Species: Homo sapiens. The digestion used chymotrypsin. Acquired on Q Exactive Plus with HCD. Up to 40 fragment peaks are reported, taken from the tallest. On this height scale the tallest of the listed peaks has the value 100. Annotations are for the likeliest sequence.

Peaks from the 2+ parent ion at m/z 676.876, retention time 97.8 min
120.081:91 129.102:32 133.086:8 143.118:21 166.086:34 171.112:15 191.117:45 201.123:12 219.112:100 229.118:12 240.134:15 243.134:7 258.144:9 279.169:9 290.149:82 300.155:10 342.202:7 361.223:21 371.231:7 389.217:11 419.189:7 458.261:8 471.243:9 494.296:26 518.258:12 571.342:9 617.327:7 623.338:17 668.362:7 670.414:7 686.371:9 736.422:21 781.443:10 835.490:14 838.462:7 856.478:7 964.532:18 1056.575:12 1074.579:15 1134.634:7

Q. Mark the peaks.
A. 166.09 (y1 +F) | 279.17 (y2 +L) | 494.30 (y4 +KS) | 623.34 (y5 +E) | 736.42 (y6 +L) | 835.49 (y7 +V) | 964.53 (y8 +E) | 1134.63 (y10 +AV) | 219.11 (b2 +FA) | 290.15 (b3 +A) | 389.22 (b4 +V) | 518.26 (b5 +E) | 617.33 (b6 +V) | 1074.58 (b10) | 1056.58 (b10-18) | 191.12 (a2) | 361.22 (a4) | 668.36 (precursor-17^2) | 143.12 (int AV-28) | 171.11 (int AV) | 201.12 (int SL) | 229.12 (int VE) | 240.13 (int EK-18) | 243.13 (int LE) | 258.14 (int EK) | 300.16 (int AVE) | 342.20 (int EVL) | 458.26 (int LEKS) | 471.24 (int EVLE) | 120.08 (imm F)

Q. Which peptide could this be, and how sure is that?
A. FAAVEVLEKSLF
ID confidence: 99%

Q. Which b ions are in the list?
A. b2, b3, b4, b5, b6 and b10.

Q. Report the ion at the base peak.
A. Peak at m/z 219.112, assigned b2: the first 2 residues (FA), charge 1+.

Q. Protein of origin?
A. Vesicular inhibitory amino acid transporter (SLC32A1, Q9H598), residues 399 to 410.